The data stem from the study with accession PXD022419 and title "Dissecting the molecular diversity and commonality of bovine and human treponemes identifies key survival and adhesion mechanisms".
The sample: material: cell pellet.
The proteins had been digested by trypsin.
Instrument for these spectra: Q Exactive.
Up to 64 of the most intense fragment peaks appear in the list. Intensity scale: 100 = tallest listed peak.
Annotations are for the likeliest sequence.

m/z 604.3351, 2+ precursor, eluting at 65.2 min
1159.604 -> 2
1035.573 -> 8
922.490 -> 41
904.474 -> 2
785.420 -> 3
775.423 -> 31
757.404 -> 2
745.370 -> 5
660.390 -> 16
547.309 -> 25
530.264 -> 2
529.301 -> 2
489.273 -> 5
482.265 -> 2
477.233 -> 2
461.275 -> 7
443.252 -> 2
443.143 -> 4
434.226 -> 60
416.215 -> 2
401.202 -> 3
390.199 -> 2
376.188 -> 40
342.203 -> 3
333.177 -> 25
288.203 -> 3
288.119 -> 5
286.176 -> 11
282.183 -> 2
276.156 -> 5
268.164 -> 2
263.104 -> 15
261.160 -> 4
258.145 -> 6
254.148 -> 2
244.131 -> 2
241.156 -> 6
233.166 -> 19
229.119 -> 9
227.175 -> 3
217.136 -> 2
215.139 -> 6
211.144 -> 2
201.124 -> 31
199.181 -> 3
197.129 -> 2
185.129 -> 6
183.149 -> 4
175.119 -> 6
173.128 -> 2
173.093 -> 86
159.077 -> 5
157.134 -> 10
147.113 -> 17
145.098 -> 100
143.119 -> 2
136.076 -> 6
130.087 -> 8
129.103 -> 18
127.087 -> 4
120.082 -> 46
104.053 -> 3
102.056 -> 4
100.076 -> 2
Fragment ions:
102.06,immonium E
120.08,immonium F
129.10,y_1-H2O
130.09,y_1-NH3
145.10,a_2
147.11,y_1
157.13,internal-AL-CO
159.08,internal-TG
173.09,b_2
185.13,internal-AL
197.13,internal-IT-H2O
199.18,internal-II-CO
201.12,internal-DI-CO
215.14,internal-IT
227.18,internal-II
229.12,internal-DI
233.17,internal-LF-CO
258.15,y_2-H2O
261.16,internal-LF
263.10,internal-FD
268.16,b_3-H2O
276.16,y_2
286.18,b_3
288.12,internal-TGE
333.18,y_3
342.20,internal-DII
376.19,internal-LFD
401.20,internal-ITGE
416.22,y_4-H2O
434.23,y_4
443.25,internal-DIIT
489.27,internal-LFDI
529.30,y_5-H2O
530.26,b_5-H2O
547.31,y_5
660.39,y_6
757.40,y_7-H2O
775.42,y_7
904.47,y_8-H2O
922.49,y_8
1035.57,y_9
Candidate: TALFDIITGEK (0.99)
Formula: C55H90N12O18
Theoretical neutral mass: 1206.6496 Da
Explained intensity: 91%
Bonds covered: 9 of 10
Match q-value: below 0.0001